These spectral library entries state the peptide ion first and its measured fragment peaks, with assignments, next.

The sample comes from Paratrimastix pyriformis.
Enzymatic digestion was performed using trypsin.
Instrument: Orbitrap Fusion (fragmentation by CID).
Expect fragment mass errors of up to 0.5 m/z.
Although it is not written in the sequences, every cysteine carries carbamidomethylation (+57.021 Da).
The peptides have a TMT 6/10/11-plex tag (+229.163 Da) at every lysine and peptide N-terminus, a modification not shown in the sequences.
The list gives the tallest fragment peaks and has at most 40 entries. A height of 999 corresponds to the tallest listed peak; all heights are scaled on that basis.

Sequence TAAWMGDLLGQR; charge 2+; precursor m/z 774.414
230.34 80
331.34 80 b1
343.31 79 y3-NH3
402.28 123 b2
456.30 102 y4-NH3 or b3-NH3
457.34 112
473.24 295 y4 or b3
569.27 90 y5-NH3
570.39 217
586.29 999 y5
587.48 98 y5+i
631.36 74 a4
641.37 195 b4-H2O
659.28 218 b4
742.03 59
745.28 87
752.38 184
753.59 118
756.54 206
758.51 259 y7
762.50 114 a5
765.51 484 prec-H2O(2+)
790.33 121 b5
874.22 114
889.51 170 y8
907.51 58
962.55 994 b7
963.81 86
1032.48 68
1075.53 458 y9
1146.68 201 y10
1188.78 148 b9
1217.77 275 y11
1245.64 78 b10
1318.83 64
1373.78 108 b11
1390.67 93
1391.78 140
1392.79 161
1393.79 108
How sure: confident

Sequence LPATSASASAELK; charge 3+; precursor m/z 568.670
343.28 53 b1
376.39 982 y1
420.34 84 b7-H2O(2+)
442.15 40
450.11 54
455.71 266 b8-H2O(2+)
461.13 35
464.74 81 b8(2+)
475.39 39
489.30 396 y2
490.25 61 y2+i
499.30 187 b9-H2O(2+)
503.14 49
508.33 207 b9(2+)
525.82 35
534.86 715 b10-H2O(2+)
537.37 36
539.22 35
543.83 270 b10(2+)
547.09 56
548.30 37
550.28 40
551.07 39
556.62 146
559.05 40
559.91 221
562.49 96
599.05 53
599.98 62
608.36 770 b11(2+)
609.94 39
618.39 364 y3
619.53 53 y3+i
655.71 52
664.86 999 b12(2+)
666.16 54
689.38 85 y4
703.15 35
776.48 106 y5
928.42 54 b8
How sure: confident

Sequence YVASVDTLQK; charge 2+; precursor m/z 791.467
230.20 90
365.19 77 a1
376.27 161 y1
393.26 220 b1
464.32 68 a2
492.24 263 b2
504.35 127 y2
563.20 193 b3
617.37 79 y3
650.30 157 b4
657.45 999
717.56 51
718.38 552 y4
719.51 50 y4+i
731.35 96 b5-H2O
742.50 86
749.43 101 b5
769.42 90
770.36 69
774.36 88
782.29 225 prec-H2O(2+)
782.98 117
833.45 295 y5
864.53 519 b6
932.55 130 y6
965.51 82 b7
1019.60 248 y7
1060.59 49 b8-H2O
1078.65 88 b8
1090.81 409 y8
1189.75 276 y9
1206.67 166 b9
1326.76 103
1327.78 87
1328.79 46
1352.96 118
1423.89 224
1424.87 202
1426.70 55
1427.85 123
How sure: confident

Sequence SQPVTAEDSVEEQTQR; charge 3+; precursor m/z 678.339
303.22 205 y2
398.28 172
404.24 320 y3
445.32 206 b2
471.72 228
472.46 96
529.28 110 b8(2+)
532.22 265 y4
563.94 484 b9-H2O(2+)
572.63 241 b9(2+)
573.31 307
613.16 658
613.80 908
614.85 99
622.24 252 b10(2+)
625.06 618
641.38 402 b4
642.53 127 b4+i
643.28 108 y5-H2O
644.33 104
646.62 277 y11(2+)
661.14 551 y5
662.38 112
666.86 999
669.99 148
742.75 270
751.49 140 b12(2+)
772.14 104
773.17 210
790.31 661 y6
791.46 406 y6+i
813.43 157 b6
856.95 108 b14-H2O(2+)
866.29 642 b14(2+)
889.41 106 y7
942.41 113 b7
1126.53 113 b9-H2O
1127.54 90 b9-H2O+i
1243.70 97 b10
1244.67 102
How sure: confident

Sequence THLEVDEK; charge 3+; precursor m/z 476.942
230.27 39
234.73 29 b2(2+)
243.20 39
248.23 48
291.26 135 b3(2+)
341.78 127
355.73 999 b4(2+)
356.43 118
360.28 77 y4(2+)
376.25 275 y1
377.41 34 y1+i
391.29 142
404.72 72
405.33 475 b5(2+)
424.94 34 y5(2+)
444.85 48
454.13 42
455.68 62
458.68 29
462.86 579 b6(2+)
465.44 108
468.16 289 b2
469.14 90 b2+i
470.86 400 prec-H2O(3+)
487.25 29 y2-H2O
505.29 314 y2
506.42 40 y2+i
513.29 30
527.40 168 b7(2+)
581.30 110 b3
591.73 29
620.32 551 y3
621.37 103 y3+i
622.61 30
636.32 43
637.55 47
710.34 107 b4
719.34 308 y4
720.39 95 y4+i
848.40 63 y5
How sure: confident